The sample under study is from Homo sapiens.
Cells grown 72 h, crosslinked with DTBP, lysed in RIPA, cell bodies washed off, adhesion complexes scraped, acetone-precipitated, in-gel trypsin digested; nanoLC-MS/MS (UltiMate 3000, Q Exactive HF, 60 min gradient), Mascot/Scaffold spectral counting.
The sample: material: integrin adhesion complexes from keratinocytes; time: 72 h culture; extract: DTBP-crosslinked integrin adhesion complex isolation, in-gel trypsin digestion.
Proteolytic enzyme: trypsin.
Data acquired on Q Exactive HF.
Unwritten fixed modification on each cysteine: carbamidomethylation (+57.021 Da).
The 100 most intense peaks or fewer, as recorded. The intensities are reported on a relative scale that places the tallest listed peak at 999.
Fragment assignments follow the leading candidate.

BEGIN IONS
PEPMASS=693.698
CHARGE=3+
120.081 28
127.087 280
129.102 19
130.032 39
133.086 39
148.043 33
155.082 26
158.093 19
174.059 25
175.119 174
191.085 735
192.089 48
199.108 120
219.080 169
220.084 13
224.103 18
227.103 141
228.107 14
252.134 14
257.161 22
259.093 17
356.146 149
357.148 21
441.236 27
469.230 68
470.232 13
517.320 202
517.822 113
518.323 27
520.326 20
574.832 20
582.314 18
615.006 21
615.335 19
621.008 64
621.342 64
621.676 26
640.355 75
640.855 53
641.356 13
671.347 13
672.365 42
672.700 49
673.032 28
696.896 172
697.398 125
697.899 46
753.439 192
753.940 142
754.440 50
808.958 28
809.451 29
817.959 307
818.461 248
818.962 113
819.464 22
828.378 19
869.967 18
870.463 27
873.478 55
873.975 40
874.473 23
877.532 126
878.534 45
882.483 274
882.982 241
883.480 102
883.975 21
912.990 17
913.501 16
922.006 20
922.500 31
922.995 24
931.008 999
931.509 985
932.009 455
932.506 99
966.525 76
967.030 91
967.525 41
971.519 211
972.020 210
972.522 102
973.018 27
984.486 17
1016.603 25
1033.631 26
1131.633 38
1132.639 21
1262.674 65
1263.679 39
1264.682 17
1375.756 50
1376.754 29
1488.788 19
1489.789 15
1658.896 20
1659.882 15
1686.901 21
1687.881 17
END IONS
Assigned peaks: y1 = 175.119, y4 = 520.326, y7 = 877.532, y8 = 1033.631, y8++ = 517.320, y9++ = 574.832, y10++ = 640.355, y11++ = 696.896, y12++ = 753.439, y13++ = 817.959, y14++ = 882.483, y15++ = 931.008, y15+++ = 621.008, y16++ = 966.525, b2 = 219.080, y1-NH3 = 158.093, y2-NH3 = 257.161, y8-NH3 = 1016.603, y9-NH3 = 1131.633, y10-NH3 = 1262.674, y11-NH3 = 1375.756, y13-H2O++ = 808.958, y14-H2O++ = 873.478, y15-H2O++ = 922.006, y15-NH3++ = 922.500, b2-CH4SO = 155.082, b3-CH4SO = 252.134, a2 = 191.085, prec-CH4SO+++ = 672.365, internal PE-CO = 199.108, internal PE = 227.103, internal EE = 259.093, internal PEE = 356.146, internal PEEI = 469.230, internal PEEII = 582.314, Imm-F = 120.081, a2 isotope = 192.089, b2 isotope = 220.084, internal PE isotope = 228.107, internal PEE isotope = 357.148, internal PEEI isotope = 470.232, y8++ isotope = 517.822, y8++ 2nd isotope = 518.323, y15+++ isotope = 621.342, y15+++ 2nd isotope = 621.676, y10++ isotope = 640.855, y10++ 2nd isotope = 641.356, prec-CH4SO+++ isotope = 672.700, prec-CH4SO+++ 2nd isotope = 673.032, y11++ isotope = 697.398, y11++ 2nd isotope = 697.899, y12++ isotope = 753.940, y12++ 2nd isotope = 754.440, y13++ isotope = 818.461, y13++ 2nd isotope = 818.962, y13++ 3rd isotope = 819.464, y14-H2O++ isotope = 873.975, y14-H2O++ 2nd isotope = 874.473, y7 isotope = 878.534, y14++ isotope = 882.982, y14++ 2nd isotope = 883.480, y14++ 3rd isotope = 883.975, y15-NH3++ isotope = 922.995, y15++ isotope = 931.509, y15++ 2nd isotope = 932.009, y15++ 3rd isotope = 932.506, y16++ isotope = 967.030, y16++ 2nd isotope = 967.525, y9-NH3 isotope = 1132.639, y10-NH3 isotope = 1263.679, y10-NH3 2nd isotope = 1264.682, y11-NH3 isotope = 1376.754
Best hit: M[+15.9949]APEEIIMDRPFLFVVR
Posterior probability: 0.99
Mods: oxidation on M1; Calculated mass: 2078.0693 Da; Explained intensity: 86%; From protein: Plasminogen activator inhibitor 1 (SERPINE1, P05121); Taxon: Homo sapiens; Precursor neutral mass: 2078.072 Da